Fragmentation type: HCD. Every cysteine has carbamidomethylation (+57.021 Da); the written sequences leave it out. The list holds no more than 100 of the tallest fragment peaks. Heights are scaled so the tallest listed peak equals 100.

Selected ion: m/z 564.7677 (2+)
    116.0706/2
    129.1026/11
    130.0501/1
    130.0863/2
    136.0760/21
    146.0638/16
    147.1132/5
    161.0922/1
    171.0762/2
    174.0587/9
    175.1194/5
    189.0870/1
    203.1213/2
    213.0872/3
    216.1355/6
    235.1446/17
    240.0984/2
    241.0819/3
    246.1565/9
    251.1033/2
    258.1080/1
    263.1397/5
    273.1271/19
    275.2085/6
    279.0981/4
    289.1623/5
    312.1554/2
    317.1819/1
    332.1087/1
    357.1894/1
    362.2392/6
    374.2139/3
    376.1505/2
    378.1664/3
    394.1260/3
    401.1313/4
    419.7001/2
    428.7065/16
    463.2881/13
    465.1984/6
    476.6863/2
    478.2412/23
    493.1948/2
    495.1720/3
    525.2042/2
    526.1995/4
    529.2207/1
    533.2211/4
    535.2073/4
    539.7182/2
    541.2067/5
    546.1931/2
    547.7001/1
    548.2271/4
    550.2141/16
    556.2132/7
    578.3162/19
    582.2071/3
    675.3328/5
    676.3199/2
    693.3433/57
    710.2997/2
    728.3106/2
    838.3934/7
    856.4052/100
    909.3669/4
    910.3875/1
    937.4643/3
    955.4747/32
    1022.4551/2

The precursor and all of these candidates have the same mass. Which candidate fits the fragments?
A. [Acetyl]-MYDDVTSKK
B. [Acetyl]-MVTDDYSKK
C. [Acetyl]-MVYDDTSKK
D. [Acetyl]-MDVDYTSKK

C = [Acetyl]-MVYDDTSKK.

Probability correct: 99%
Interpreted peaks: 129.10 [y(1)-18], 130.09 [y(1)-17], 136.08 [imm Y], 146.06 [a(1)], 147.11 [y(1)], 161.09 [internal TS-28], 171.08 [internal TS-18], 174.06 [b(1)], 189.09 [internal TS], 216.14 [internal SK], 235.14 [internal VY-28], 251.10 [internal YD-28], 263.14 [internal VY], 273.13 [b(2)], 275.21 [y(2)], 279.10 [internal YD], 317.18 [internal TSK], 332.11 [internal DDT], 362.24 [y(3)], 378.17 [internal VYD], 394.13 [internal YDD], 419.70 [y(7)-18^2+], 428.71 [y(7)^2+], 463.29 [y(4)], 478.24 [y(8)^2+], 493.19 [internal VYDD], 495.17 [internal YDDT], 578.32 [y(5)], 675.33 [y(6)-18], 676.32 [y(6)-17], 693.34 [y(6)], 838.39 [y(7)-18], 856.41 [y(7)], 937.46 [y(8)-18], 955.47 [y(8)]